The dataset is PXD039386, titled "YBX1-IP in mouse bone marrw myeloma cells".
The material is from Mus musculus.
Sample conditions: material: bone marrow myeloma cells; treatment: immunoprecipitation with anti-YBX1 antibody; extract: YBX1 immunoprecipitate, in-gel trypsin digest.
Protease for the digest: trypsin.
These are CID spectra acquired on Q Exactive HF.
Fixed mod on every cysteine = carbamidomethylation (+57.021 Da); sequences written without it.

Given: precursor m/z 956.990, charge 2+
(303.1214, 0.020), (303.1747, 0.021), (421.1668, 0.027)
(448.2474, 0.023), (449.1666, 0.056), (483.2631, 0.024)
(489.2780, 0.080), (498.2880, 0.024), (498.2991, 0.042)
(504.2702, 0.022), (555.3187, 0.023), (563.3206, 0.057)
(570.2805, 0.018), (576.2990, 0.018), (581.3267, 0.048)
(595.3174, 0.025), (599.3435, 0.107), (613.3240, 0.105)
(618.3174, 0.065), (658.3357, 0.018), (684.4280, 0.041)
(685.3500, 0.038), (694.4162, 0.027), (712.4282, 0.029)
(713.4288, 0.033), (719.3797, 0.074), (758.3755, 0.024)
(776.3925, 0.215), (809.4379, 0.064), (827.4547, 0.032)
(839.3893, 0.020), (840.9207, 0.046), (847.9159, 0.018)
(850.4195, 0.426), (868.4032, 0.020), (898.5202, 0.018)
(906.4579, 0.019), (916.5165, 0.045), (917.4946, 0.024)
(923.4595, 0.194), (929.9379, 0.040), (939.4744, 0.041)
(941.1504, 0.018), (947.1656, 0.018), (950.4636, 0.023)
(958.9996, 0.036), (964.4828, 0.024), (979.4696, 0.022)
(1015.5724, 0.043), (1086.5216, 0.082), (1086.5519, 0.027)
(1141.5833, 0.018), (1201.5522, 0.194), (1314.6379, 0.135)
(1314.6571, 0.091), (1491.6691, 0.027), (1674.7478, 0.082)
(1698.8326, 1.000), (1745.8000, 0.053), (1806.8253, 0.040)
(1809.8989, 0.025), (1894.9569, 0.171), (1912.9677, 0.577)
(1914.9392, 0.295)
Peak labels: y2 303.1747, y4 489.2780, y5 618.3174, y6 719.3797, y7 776.3925, y8 923.4595, y9 1086.5216, y10 1201.5522, y11 1314.6379, y15 1698.8326, b6 599.3435, b7 712.4282, b8 827.4547, y7-H2O 758.3755, y15-H2O 2+ 840.9207, b6-H2O 581.3267, b7-H2O 694.4162, b8-H2O 809.4379, a7 684.4280, precursor 1912.9677, internal PTSVLD 613.3240
ID: LTPTSVLDYFGTESVQR [99%]
Molecular formula: C85H133N21O29
Calculated monoisotopic mass: 1911.9578 Da
Backbone bonds with an ion: 10 of 16
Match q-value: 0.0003
Protein match: Replication factor C subunit 1 (Rfc1, P35601)
Protein positions: 159-175
Neutral mass: 1911.965 Da
Stretches of unproven order: L1-T2, P3-V6, S14-V15, Q16-R17